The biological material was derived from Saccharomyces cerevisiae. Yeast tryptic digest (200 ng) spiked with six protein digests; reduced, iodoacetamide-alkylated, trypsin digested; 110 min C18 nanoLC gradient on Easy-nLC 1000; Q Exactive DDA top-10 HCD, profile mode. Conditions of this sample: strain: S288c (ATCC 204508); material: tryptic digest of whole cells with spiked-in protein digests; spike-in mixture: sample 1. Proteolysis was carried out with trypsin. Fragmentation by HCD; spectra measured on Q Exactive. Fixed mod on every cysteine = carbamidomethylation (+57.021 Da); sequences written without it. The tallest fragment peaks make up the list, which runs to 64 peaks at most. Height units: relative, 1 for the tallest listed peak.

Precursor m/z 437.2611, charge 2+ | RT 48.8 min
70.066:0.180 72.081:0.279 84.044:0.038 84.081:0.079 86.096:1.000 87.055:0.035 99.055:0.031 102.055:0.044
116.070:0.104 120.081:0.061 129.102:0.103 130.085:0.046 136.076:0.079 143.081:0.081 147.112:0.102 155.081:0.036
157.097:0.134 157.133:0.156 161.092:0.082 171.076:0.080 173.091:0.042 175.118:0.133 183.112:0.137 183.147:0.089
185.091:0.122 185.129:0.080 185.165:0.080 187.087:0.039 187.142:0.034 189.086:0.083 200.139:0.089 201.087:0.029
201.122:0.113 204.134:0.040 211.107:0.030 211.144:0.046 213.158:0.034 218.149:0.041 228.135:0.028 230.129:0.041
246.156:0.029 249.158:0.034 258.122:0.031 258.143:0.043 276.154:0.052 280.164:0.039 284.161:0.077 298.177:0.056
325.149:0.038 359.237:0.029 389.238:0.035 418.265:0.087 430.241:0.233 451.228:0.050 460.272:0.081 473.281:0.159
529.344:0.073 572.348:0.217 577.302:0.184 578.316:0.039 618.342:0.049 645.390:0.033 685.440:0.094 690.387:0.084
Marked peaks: immonium L/I (86.096); immonium V (72.081); y_5 (572.348); y_4 (473.281); y_1 (175.118); y_6 (685.440); b_2 (189.086); a_2 (161.092); b_2-H2O (171.076); b_3-H2O (284.161); immonium N (87.055); y_2 (246.156); y_3 (359.237)
Leading candidate: STIVNLAR
P(correct): 99%
Modifications: none
Chemical formula: C37H68N12O12
Bonds covered: 6 of 7
Species: Saccharomyces cerevisiae
Residues the ladder does not order: S1-T2